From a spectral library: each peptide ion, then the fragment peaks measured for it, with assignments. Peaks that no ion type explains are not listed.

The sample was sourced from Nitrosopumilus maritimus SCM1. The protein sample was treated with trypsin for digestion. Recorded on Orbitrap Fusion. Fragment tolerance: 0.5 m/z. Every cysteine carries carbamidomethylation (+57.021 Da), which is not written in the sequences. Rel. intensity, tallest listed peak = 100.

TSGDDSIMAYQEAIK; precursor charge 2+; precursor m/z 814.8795
147.10 7 y1
161.14 13 a2
189.10 17 b2
228.11 6 b3-H2O
260.14 9 y2
331.23 12 y3
361.14 9 b4
458.26 11 b5-H2O
460.31 11 y4
476.27 10 b5
545.24 10 b6-H2O
563.25 14 b6
588.38 16 y5
648.36 7 a7
658.33 7 b7-H2O
676.30 9 b7
751.44 26 y6
807.38 7 b8
822.55 41 y7
823.45 17 y7 isotope
953.55 100 y8
954.48 26 y8 isotope
1066.65 26 y9
1067.58 13 y9 isotope
1153.71 20 y10
1154.73 6 y10 isotope
1268.62 14 y11
1269.67 9 y11 isotope
1440.77 14 y13
1441.70 11 y13 isotope
Est. probability: 0.99

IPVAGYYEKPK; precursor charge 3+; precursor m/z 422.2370
129.21 60 y1-H2O
136.21 100 imm Y
147.22 18 y1
226.22 26 y2-H2O
244.27 63 y2
372.34 31 y3
384.61 29 y10³⁺
478.33 20 y8²⁺
483.34 12 y4-H2O
501.37 36 y4
502.37 14 y4 isotope
664.44 35 y5
665.43 13 y5 isotope
884.48 32 y7
885.51 21 y7 isotope
955.48 51 y8
956.53 36 y8 isotope
Est. probability: 0.99

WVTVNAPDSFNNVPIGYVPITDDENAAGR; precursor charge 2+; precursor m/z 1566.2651
232.18 5 y2
387.16 8 b3
488.16 6 y5
617.33 8 y6
654.33 6 b6-NH3
671.36 10 b6
732.34 12 y7
733.36 6 y7 isotope
847.31 6 y8
948.48 14 y9
949.45 5 y9 isotope
1158.61 100 y11
1159.58 41 y11 isotope
1257.67 20 y12
1258.58 5 y12 isotope
1420.78 5 y13
1427.76 6 b13-NH3
1428.75 4 b13-NH3 isotope
1444.80 10 b13
1445.73 8 b13 isotope
1477.77 15 y14
1478.72 13 y14 isotope
1687.89 73 y16
1688.93 31 y16 isotope
Est. probability: 0.99

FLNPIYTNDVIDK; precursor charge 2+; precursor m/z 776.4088
147.16 4 y1
233.16 56 a2
261.15 39 b2
375.25 38 y3 or b3
472.32 5 b4
474.37 7 y4
589.34 28 y5
589.79 10 y10²⁺
646.39 8 y11²⁺
703.38 12 y6
786.46 5 y7-H2O
804.46 30 y7
805.49 8 y7 isotope
967.55 62 y8
968.51 23 y8 isotope
1080.61 11 y9
1081.68 9 y9 isotope
1177.65 100 y10
1178.65 42 y10 isotope
1274.65 4 y11-NH3
1291.68 22 y11
1292.70 9 y11 isotope
Est. probability: 0.99